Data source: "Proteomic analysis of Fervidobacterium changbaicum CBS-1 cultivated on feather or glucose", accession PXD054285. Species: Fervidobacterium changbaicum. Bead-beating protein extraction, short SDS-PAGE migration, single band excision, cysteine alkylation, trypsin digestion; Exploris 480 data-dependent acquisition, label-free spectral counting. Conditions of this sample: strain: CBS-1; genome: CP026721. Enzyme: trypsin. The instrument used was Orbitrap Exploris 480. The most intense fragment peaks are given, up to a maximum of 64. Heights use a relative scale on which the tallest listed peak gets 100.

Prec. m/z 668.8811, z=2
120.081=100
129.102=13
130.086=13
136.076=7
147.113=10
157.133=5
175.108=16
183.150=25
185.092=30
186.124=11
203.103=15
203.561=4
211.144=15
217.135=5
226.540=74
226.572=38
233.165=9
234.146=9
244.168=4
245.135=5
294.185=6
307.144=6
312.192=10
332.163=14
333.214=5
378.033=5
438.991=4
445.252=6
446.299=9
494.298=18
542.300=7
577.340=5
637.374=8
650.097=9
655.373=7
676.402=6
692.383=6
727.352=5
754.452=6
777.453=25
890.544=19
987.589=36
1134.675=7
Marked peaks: 147.113 [y1], 234.146 [y2], 333.214 [y3], 446.299 [y4], 577.340 [y5], 676.402 [y6], 777.453 [y7], 890.544 [y8], 987.589 [y9], 494.298 [y9^2+], 1134.675 [y10], 203.103 [b2], 129.102 [y1-H2O], 130.086 [y1-NH3], 185.092 [b2-H2O], 332.163 [b3-H2O], 542.300 [b5-H2O], 175.108 [a2], 183.150 [internal-PL-CO], 211.144 [internal-PL], 312.192 [internal-PLT], 445.252 [internal-LTVM], 120.081 [imm F]
Candidates:
* TTFPLTVMLVSK, near certain
Mass error: +0.3 ppm; Backbone bonds with an ion: 10 of 11; Source protein: DUF4900 domain-containing protein (CBS1_04285, A0ABX5QRK5); Taxon: Fervidobacterium changbaicum; Measured neutral mass: 1335.748 Da; Order taken from the database: none